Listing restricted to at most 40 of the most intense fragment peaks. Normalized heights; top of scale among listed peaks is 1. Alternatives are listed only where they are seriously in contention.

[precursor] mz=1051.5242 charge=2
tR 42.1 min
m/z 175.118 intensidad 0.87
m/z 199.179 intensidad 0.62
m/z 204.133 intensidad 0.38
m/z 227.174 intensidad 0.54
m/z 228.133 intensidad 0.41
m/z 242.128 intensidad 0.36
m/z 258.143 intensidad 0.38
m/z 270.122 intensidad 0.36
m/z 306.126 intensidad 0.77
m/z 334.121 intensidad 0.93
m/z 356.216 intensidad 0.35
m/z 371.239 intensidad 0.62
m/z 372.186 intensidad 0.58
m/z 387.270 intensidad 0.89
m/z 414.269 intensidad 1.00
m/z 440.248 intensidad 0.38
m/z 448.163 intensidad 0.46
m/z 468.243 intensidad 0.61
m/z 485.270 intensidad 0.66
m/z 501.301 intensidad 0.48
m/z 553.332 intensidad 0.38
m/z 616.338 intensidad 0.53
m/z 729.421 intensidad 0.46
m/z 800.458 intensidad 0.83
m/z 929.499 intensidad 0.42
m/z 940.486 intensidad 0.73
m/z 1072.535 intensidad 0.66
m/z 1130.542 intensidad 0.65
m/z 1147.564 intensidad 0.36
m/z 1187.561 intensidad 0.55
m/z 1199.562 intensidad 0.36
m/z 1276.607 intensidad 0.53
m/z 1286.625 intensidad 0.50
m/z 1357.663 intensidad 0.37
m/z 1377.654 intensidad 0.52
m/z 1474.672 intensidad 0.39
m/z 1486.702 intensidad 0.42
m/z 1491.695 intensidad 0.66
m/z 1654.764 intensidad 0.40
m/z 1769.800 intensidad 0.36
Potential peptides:
* SGLNILIQGDWM(+15.99)EQSPLGK (probable)
Modifications: oxidation on M12; Formula: C92H148N24O30S; Monoisotopic mass: 2101.0514 Da; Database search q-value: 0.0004; Source protein: Periplasmic binding protein (Fjoh_0083, A5FNV3); Location: 179-197; Species: Flavobacterium johnsoniae; Precursor neutral mass: 2101.034 Da
Explained peaks: y2+ = 204.133, b3+ = 258.143, b4+ = 372.186, y4+ = 414.269, b5-NH3+ = 468.243, b5+ = 485.270, y5+ = 501.301, y11-CH4SO+ = 1199.562, y13-H2O+ = 1486.702

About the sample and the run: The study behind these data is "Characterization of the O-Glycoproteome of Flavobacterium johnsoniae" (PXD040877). Derived from Flavobacterium johnsoniae UW101. Conditions of this sample: strain: UW101; material: soluble fraction; extract: SDS-PAGE gel bands, trypsin digest. Protease: trypsin. Data acquired on Orbitrap Fusion Lumos.